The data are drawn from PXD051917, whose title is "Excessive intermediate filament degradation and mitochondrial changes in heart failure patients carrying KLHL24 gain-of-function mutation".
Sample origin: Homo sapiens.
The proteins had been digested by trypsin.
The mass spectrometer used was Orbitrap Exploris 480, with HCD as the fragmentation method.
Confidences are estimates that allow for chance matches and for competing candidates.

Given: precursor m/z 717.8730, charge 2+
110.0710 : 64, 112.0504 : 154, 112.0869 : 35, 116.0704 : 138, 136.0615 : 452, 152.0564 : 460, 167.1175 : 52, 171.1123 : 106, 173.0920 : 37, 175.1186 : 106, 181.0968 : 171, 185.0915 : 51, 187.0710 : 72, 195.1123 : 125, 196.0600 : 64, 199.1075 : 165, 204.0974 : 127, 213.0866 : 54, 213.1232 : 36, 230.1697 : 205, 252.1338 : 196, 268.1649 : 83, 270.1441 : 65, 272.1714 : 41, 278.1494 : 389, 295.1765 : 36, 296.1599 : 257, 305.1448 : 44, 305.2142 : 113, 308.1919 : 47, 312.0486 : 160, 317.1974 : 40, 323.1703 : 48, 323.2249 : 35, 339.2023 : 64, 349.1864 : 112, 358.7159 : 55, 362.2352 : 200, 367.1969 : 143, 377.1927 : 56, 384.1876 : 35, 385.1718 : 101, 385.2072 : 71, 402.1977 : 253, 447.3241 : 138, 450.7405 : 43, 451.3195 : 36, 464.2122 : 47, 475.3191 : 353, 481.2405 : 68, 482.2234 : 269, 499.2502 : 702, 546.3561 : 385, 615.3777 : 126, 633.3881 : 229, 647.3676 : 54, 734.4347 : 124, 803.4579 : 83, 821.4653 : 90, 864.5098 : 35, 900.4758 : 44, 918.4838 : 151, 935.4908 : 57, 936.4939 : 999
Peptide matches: {"(tmtpro)-GIASTSDPPTAN": "secure"}
Molecular formula: C54[13C]7H100N14[15N]2O23; Calculated monoisotopic mass: 1433.7323 Da; Precursor error: -0.6 ppm; From protein: Nucleoprotein TPR (TPR, P12270); Species: Homo sapiens; Neutral mass: 1433.731 Da
Annotated peaks:
- 936.4939: b7
- 499.2502: y5
- 278.1494: internal PPT-H2O
- 546.3561: b3
- 475.3191: b2
- 482.2234: y5-NH3
- 296.1599: internal PPT
- 402.1977: y4
- 633.3881: b4
- 362.2352: b1
- 252.1338: internal PTA-H2O
- 181.0968: internal PT-H2O
- 199.1075: internal PT
- 918.4838: b7-H2O
- 367.1969: internal PPTA
- 447.3241: a2
- 204.0974: y2
- 615.3777: b4-H2O
- 195.1123: internal PP
- 734.4347: b5
- 305.2142: whole tag
- 171.1123: internal PT-CO
- 385.1718: y4-NH3
- 821.4653: b6
- 803.4579: b6-H2O
- 187.0710: y2-NH3
- 481.2405: y5-H2O
- 270.1441: internal PTA
- 213.0866: internal DP
- 167.1175: internal PP-CO
- 185.0915: internal DP-CO
- 305.1448: y3
- 173.0920: internal TA
- 384.1876: y4-H2O